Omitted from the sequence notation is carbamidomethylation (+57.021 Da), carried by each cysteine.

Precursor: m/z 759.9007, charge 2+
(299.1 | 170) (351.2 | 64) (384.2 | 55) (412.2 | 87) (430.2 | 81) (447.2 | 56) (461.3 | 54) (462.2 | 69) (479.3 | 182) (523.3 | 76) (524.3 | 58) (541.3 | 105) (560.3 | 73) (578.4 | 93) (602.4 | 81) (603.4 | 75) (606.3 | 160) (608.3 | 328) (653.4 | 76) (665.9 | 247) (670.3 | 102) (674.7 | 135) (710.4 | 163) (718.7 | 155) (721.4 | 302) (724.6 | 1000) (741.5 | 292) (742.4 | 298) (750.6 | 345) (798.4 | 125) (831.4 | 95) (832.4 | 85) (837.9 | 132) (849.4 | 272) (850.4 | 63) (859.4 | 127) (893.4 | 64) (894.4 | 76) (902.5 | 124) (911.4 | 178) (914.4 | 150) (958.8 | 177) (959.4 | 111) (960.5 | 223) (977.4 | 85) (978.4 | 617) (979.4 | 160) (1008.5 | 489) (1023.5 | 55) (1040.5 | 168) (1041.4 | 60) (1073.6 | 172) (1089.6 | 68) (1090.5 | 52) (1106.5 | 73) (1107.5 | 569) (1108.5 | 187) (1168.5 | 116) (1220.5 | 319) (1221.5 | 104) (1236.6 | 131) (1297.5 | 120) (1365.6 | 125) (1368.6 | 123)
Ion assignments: y3 (351.2); y4 (479.3); y5 (608.3); y6 (721.4); y7 (849.4); y8 (978.4); y9 (1107.5); y10 (1220.5); b3 (299.1); b4 (412.2); b5 (541.3); b6 (670.3); b7 (798.4); b8 (911.4); b9 (1040.5); b10 (1168.5); b11 (1297.5); b12 (1368.6); y4-H2O (461.3); y4-NH3 (462.2); y7-H2O (831.4); y8-H2O (960.5); y9-H2O (1089.6); b5-H2O (523.3); b8-H2O (893.4); b8-NH3 (894.4); b9-NH3 (1023.5); a4 (384.2); precursor-H2O++ (750.6); y7 isotope (850.4); y8 isotope (979.4); b9 isotope (1041.4); y9 isotope (1108.5); y10 isotope (1221.5)
Best match: IGQLEEQLEQEAK[+4.0251]
Assignment confidence: almost certain
Mods: a SILAC label on K13
Chemical formula: C64H103[2H]4N17O25
Theoretical neutral mass: 1517.7875 Da
Precursor error: -0.4 ppm
Cleavages seen: 10 of 12
From protein: Myosin-10 (MYH10, P35580)
Residues: 1823-1835
Taxon: Homo sapiens
Neutral mass: 1517.787 Da

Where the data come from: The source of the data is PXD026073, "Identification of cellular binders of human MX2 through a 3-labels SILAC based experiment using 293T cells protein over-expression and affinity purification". Sample species: Homo sapiens. The peptides result from digestion with trypsin. The data come from LTQ Orbitrap Velos. Fragment masses are of low resolution, good to about 0.5 m/z.